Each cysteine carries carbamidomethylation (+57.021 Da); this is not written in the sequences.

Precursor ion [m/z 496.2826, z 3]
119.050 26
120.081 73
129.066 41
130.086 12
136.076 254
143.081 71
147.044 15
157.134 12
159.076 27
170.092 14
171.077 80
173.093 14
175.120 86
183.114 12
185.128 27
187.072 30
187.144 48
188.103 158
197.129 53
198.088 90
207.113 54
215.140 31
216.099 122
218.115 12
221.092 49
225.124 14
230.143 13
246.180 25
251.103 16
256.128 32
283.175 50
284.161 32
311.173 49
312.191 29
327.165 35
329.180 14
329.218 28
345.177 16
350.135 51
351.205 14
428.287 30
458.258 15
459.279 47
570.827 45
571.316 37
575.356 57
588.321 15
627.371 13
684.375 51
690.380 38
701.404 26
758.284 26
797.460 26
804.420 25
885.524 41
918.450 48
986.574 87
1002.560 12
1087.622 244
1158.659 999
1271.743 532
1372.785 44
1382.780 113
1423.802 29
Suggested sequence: NTIATTAILEAGRR
Reliability: 99%
Modified residues: none; Monoisotopic mass: 1485.8263 Da; Precursor error: -0.2 ppm; Bond coverage: 10 of 13; Species: Verticillium dahliae; Neutral mass: 1485.826 Da; Order not shown by the fragments: A7-I8, A11-R13
Ion assignments: 129.066 is internal AG, 157.134 is internal IA-CO, 173.093 is internal AT, 175.120 is y1, 185.128 is internal IA, 187.144 is internal TI-CO, 188.103 is a2, 197.129 is internal TI-H2O, 198.088 is b2-H2O, 215.140 is internal TI, 216.099 is b2, 230.143 is y4++, 311.173 is b3-H2O, 329.180 is b3, 345.177 is internal ATTA, 351.205 is y6++, 459.279 is y4, 570.827 is y11-H2O++, 571.316 is y11-NH3++, 588.321 is y5, 627.371 is y12-H2O++, 684.375 is y6-NH3, 701.404 is y6, 797.460 is y7-NH3, 885.524 is y8, 986.574 is y9, 1087.622 is y10, 1158.659 is y11, 1271.743 is y12, 1372.785 is y13

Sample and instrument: Origin (species): Verticillium dahliae JR2. Recorded for this sample: strain: JR2; material: mycelium; medium: simulated xylem medium; time: 2 days; extract: GFP pull-down eluate. Peptides were produced with trypsin as the protease. Mass spectrometer: Q Exactive HF. The software merged each recognised isotope cluster into one peak at charge 1.